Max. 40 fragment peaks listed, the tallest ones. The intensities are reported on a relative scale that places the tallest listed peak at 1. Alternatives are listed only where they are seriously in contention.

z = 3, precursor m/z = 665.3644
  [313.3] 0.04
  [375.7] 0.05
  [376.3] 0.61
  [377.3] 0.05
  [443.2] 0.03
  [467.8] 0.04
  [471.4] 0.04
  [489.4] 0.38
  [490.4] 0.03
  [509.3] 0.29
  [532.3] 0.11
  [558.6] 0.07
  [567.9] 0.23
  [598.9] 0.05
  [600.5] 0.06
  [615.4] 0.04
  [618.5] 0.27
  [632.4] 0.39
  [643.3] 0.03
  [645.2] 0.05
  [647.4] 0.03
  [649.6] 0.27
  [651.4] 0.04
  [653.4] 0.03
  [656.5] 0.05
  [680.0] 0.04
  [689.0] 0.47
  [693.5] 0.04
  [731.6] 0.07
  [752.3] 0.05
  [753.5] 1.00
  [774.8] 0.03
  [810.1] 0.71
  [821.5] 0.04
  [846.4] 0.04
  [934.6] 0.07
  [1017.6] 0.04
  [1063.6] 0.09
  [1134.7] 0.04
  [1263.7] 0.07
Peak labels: 376.3 -> y1 | 377.3 -> y1 iso1 | 467.8 -> b6(2+) | 471.4 -> y2-18 | 489.4 -> y2 | 490.4 -> y2 iso1 | 532.3 -> b7(2+) | 567.9 -> b8(2+) | 600.5 -> y3-18 | 618.5 -> y3 | 632.4 -> b9(2+) | 680.0 -> b10-18(2+) | 689.0 -> b10(2+) | 731.6 -> y4 | 753.5 -> b11(2+) | 810.1 -> b12(2+) | 821.5 -> b5 | 934.6 -> b6 | 1063.6 -> b7 | 1134.7 -> b8 | 1263.7 -> b9
Best candidate: [TMT6plex]-TTEEMLEAELELK[TMT6plex], confident, 99%
Chemical formula: C81[13C]8H150N16[15N]2O30S | Calculated mass: 1993.0695 Da | Matched intensity: 79% | Bonds covered: 8 of 12 | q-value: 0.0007 | Source protein: Eukaryotic translation initiation factor 4 gamma 3 (EIF4G3, O43432) | Location: 518-530 | Measured neutral mass: 1993.071 Da

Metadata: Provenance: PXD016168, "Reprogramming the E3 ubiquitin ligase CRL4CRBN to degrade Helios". Sample from Homo sapiens. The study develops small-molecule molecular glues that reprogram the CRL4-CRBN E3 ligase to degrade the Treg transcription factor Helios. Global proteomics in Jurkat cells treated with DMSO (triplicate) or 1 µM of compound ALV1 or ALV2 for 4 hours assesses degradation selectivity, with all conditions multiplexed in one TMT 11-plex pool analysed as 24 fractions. Peptides were produced with trypsin as the protease. Acquisition: CID on Orbitrap Fusion Lumos. Fragment tolerance: 0.5 m/z.